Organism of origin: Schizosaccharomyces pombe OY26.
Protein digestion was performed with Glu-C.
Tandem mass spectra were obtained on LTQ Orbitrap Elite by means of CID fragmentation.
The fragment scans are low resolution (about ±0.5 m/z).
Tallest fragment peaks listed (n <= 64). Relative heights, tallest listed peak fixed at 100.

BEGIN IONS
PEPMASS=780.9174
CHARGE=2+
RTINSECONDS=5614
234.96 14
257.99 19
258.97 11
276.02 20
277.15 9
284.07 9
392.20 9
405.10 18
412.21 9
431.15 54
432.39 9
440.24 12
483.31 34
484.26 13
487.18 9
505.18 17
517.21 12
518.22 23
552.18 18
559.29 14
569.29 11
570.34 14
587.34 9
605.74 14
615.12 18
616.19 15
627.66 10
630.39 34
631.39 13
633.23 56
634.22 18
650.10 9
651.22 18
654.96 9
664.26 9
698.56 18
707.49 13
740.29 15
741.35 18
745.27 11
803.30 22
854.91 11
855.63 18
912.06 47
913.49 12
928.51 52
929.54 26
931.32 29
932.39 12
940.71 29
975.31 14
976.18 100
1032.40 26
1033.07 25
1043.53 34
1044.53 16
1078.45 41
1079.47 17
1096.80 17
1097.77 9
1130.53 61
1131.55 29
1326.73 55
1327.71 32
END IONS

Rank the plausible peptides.
* AKLAVFQGIDSPVSE | very strong, 99%

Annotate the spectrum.
234.96 (y2), 431.15 (y4), 483.31 (b5), 484.26 (b5 13C), 518.22 (y5), 630.39 (b6), 631.39 (b6 13C), 633.23 (y6), 634.22 (y6 13C), 707.49 (b14^2), 741.35 (b7-NH3), 803.30 (y8), 928.51 (b9), 929.54 (b9 13C), 931.32 (y9), 932.39 (y9 13C), 1043.53 (b10), 1044.53 (b10 13C), 1078.45 (y10), 1079.47 (y10 13C), 1130.53 (b11), 1131.55 (b11 13C), 1326.73 (b13), 1327.71 (b13 13C)

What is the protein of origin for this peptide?
Presequence protease, mitochondrial (cym1, O42908), residues 909 to 923.

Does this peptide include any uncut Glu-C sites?
It has none.